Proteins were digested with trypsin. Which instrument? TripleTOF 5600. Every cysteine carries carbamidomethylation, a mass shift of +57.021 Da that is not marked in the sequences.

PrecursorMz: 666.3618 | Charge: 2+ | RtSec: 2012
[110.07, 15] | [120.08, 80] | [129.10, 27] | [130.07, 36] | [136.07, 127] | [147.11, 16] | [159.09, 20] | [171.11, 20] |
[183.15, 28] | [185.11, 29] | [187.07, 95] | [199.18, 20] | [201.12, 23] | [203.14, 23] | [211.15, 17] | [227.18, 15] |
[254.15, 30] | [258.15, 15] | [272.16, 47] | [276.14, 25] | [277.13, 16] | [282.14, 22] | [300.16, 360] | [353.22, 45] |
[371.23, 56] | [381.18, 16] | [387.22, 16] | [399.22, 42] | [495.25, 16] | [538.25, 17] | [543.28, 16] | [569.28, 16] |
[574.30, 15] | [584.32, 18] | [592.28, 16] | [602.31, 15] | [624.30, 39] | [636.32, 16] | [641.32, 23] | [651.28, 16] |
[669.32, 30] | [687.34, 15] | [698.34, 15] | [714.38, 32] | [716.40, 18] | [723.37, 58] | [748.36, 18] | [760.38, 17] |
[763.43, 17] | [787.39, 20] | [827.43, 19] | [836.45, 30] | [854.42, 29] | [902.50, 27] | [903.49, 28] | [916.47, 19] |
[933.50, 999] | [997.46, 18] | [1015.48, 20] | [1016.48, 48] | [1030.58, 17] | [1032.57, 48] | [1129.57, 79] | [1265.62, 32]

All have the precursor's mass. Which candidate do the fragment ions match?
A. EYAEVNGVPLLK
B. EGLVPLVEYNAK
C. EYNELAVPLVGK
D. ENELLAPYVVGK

Choice B (EGLVPLVEYNAK). Matched b and y ions by option: 1 for A, 10 for B, 1 for C and 1 for D.

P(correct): 99%
Labelled peaks:
129.10 y1-H2O
136.07 imm Y
147.11 y1
187.07 b2
201.12 y2-NH3
272.16 a3
282.14 b3-H2O
300.16 b3
371.23 a4
399.22 b4
495.25 y4
602.31 int PLVEY
624.30 y5
723.37 y6
836.45 y7
916.47 y8-NH3
933.50 y8
1032.57 y9